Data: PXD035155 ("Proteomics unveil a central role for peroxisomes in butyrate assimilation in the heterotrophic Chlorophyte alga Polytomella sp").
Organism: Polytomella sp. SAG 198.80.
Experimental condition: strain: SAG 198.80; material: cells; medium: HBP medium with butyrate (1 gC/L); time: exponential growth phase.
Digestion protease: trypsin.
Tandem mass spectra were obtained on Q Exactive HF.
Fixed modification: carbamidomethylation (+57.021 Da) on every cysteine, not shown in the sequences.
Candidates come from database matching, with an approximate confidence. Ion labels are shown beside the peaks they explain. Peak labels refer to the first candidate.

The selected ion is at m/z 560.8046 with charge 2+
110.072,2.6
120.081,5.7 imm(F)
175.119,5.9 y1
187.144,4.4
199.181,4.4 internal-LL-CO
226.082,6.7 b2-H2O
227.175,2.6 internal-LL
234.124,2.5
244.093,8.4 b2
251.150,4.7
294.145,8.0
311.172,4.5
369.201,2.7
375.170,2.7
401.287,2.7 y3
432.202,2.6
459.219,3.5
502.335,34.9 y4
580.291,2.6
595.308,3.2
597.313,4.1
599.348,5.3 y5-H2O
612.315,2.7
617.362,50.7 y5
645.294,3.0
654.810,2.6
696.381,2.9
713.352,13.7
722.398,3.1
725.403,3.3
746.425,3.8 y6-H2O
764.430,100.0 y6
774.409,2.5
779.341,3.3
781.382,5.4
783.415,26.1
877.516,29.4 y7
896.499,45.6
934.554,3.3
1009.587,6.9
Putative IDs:
  ENIFDTLLR | 0.99
Mods: none; Formula: C50H81N13O16; Theoretical neutral mass: 1119.5924 Da; Mass error: +2.0 ppm; Matched intensity: 60%; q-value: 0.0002; Measured neutral mass: 1119.595 Da; Residues whose order the peaks leave open: E1-N2